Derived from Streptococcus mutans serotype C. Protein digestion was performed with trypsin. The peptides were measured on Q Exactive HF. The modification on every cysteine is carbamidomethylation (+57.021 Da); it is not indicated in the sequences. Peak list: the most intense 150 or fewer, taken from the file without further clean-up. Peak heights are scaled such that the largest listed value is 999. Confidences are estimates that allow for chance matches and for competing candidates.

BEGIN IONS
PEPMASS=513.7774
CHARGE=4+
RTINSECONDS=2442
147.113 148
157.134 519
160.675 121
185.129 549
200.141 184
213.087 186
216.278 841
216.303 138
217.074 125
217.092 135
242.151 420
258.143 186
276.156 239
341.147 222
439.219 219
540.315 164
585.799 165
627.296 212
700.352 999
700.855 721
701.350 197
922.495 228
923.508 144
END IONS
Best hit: LALQNLPDQHKQNLYEK - 90%
Elemental formula: C91H146N26O28
Mass error: +0.2 ppm
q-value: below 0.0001
Source protein: ATP-dependent helicase/nuclease subunit A (addA, Q8DT76)
Location: 655-671
Taxon: Streptococcus mutans
Stretches of unproven order: L1-A2, L3-N5, P7-H10, K11-L14
Peak identities:
700.352 y11^2
700.855 y11^2 isotope
185.129 b2
157.134 a2
242.151 internal LQ
276.156 y2
922.495 y7
341.147 internal PDQ
439.219 y3
213.087 internal PD
258.143 y2-18
585.799 y9-17^2
540.315 b5
147.113 y1